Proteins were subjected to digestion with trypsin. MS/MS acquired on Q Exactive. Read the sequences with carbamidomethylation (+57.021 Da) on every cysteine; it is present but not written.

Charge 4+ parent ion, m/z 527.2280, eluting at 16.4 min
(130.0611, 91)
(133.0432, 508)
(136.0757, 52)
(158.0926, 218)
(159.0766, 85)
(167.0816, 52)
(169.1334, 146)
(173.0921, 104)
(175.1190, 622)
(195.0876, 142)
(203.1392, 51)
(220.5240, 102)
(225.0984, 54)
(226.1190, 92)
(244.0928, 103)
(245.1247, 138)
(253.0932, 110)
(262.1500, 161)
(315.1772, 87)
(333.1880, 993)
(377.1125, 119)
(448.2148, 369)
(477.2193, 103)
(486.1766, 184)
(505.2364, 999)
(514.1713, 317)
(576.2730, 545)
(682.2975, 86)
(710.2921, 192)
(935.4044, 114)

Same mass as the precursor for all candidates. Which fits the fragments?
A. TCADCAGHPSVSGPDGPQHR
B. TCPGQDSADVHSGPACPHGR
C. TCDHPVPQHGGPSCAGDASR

Pick C, TCDHPVPQHGGPSCAGDASR. The counts of b and y ions that match are 1 for A, 1 for B and 10 for C.

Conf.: 0.99
Peak labels: 505.2364: y5, 333.1880: y3, 175.1190: y1, 576.2730: y6, 133.0432: imm. C(cam), 448.2148: y4, 514.1713: b4, 158.0926: y1-NH3, 710.2921: b6, 486.1766: a4, 262.1500: y2, 195.0876: internal-HG, 245.1247: y2-NH3, 377.1125: b3, 935.4044: b8, 253.0932: internal-DH, 477.2193: internal-PQHGG, 244.0928: internal-AGD, 226.1190: internal-PQ, 315.1772: y3-H2O, 682.2975: a6, 159.0766: internal-AS, 225.0984: internal-DH-CO